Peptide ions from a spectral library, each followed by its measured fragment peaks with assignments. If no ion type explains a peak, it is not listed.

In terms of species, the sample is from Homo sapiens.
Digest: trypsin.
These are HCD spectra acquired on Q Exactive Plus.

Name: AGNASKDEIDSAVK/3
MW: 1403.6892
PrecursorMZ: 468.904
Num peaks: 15
101.071 25 a_2
129.066 42 b_2
129.102 100 y_1-H2O
130.087 30 y_1-NH3
147.113 52 y_1
243.110 14 b_3
246.182 18 y_2
404.251 26 y_4
519.279 23 y_5
581.800 16 y_11++
632.362 6 y_6
638.824 6 y_12++
667.331 7 y_13++
773.340 6 b_8
876.435 26 y_8
Estimated probability: 0.99

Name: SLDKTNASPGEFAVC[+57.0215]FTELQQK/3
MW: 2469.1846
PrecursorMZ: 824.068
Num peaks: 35
173.128 45 a_2
201.123 18 b_2
215.138 10 int EL-CO
219.112 8 int FA
242.149 18 int LQ
243.133 7 int EL
257.161 7 y_2-H2O
258.144 22 y_2-NH3
275.171 18 y_2
280.111 10 int C[+57.0215]F-CO
284.124 55 int PGE
308.107 8 int C[+57.0215]F
371.155 7 int SPGE
385.218 25 y_3-H2O
386.203 32 y_3-NH3
403.232 11 y_3
431.192 26 int PGEF
516.314 39 y_4
550.769 8 b_11++
601.298 10 int PGEFAV
624.294 7 b_12++
645.363 33 y_5
730.374 26 b_7
746.407 58 y_6
799.395 27 b_8-H2O
817.403 68 b_8
893.469 54 y_7
963.453 11 y_17++
1053.502 100 y_8
1083.505 7 b_11-NH3
1100.518 31 b_11
1152.570 52 y_9
1223.604 23 y_10
1318.627 20 b_13
1370.655 10 y_11
Estimated probability: 0.99

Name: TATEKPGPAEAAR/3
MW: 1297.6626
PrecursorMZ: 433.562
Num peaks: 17
102.055 3 E immonium
112.087 3 R-NH3 immonium
145.097 100 a_2
155.082 4 b_2-H2O
173.092 33 b_2
175.119 23 y_1
229.131 3 y_2-NH3
317.192 9 y_3
384.703 9 y_8++
427.553 3 parent-H2O+++
446.235 4 y_4
448.751 3 y_9++
517.271 4 y_5
563.793 10 y_11++
614.323 4 y_6
671.342 9 y_7
768.399 79 y_8
Estimated probability: 0.99

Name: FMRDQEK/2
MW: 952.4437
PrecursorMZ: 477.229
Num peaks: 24
84.045 15 E-H2O immonium
84.081 82 K-NH3 immonium
101.071 5 Q immonium
102.055 24 E immonium
120.081 77 F immonium
129.102 100 y_1-H2O
129.112 4 R immonium
130.086 48 y_1-NH3
147.113 65 y_1
251.122 20 a_2
258.145 7 y_2-H2O
276.154 4 y_2
279.115 4 b_2
387.185 5 y_3-NH3
403.691 4 y_6++
404.213 5 y_3
468.719 5 parent-NH3++
550.246 28 b_4
650.308 5 a_5
675.337 5 y_5
678.300 20 b_5
779.349 22 a_6
806.389 6 y_6
807.343 31 b_6
Estimated probability: 0.99